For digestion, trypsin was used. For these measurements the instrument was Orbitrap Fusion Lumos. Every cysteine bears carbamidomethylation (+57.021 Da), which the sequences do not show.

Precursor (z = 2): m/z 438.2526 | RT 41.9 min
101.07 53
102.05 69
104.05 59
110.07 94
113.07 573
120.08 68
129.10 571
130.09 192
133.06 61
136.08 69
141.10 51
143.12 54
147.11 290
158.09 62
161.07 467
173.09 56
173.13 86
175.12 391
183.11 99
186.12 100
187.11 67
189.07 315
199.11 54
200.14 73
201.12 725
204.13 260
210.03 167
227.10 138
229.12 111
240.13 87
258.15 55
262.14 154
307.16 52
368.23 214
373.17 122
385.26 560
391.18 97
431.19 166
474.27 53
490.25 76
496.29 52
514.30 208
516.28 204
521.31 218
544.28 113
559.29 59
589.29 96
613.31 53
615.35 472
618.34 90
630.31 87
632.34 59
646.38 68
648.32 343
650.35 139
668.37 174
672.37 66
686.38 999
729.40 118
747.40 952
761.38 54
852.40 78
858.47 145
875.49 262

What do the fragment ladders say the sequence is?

Since the precursor at m/z 438.2526 has charge 2+, its neutral mass is 874.491 Da.

y fragments, read from the C-terminus, starting with one water and one proton (19.018):
y1 147.11: +128.09 = K
y2 204.13: +57.02 = G
y(n) 521.31: +317.18 = an open gap
y(n) 650.35: +129.04 = E
y(n) 747.40: +97.05 = P
Going from the last y ion to the whole peptide (MH+): 128.10 = K

b ions, from the N-terminus, starting at a proton (1.007):
b(n) 559.29: +558.28 = an open gap
b(n) 672.37: +113.08 = L/I
b(n) 729.40: +57.03 = G
Remaining mass between the last b ion and MH+ - H2O: 128.09 = K

Across the two ladders, b 559.29 to the complement of y 521.31: 204.09 = a gap that could be F + G

From these steps alone: KPE<gap 204.09>LGK. Mass does not tell L from I, so L stands for either.

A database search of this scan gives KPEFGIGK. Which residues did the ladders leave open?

FG accounts for the 204.09 gap (calc. 204.090).
Calculated mass 874.491 Da; observed 874.491 Da.

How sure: 99%
Marked peaks: 102.05 = immonium E, 120.08 = immonium F, 129.10 = y1-18, 130.09 = y1-17, 147.11 = y1, 186.12 = y2-18, 187.11 = y2-17, 204.13 = y2, 431.19 = internal PEFG, 521.31 = y5, 544.28 = internal PEFGI, 559.29 = b5, 632.34 = y6-18, 650.35 = y6, 672.37 = b6, 729.40 = b7, 747.40 = y7, 875.49 = p
Likely also present: GMATEPLR (2+), giving 175.12 = y1, 189.07 = b2, 385.26 = y3, 514.30 = y4, 615.35 = y5, 686.38 = y6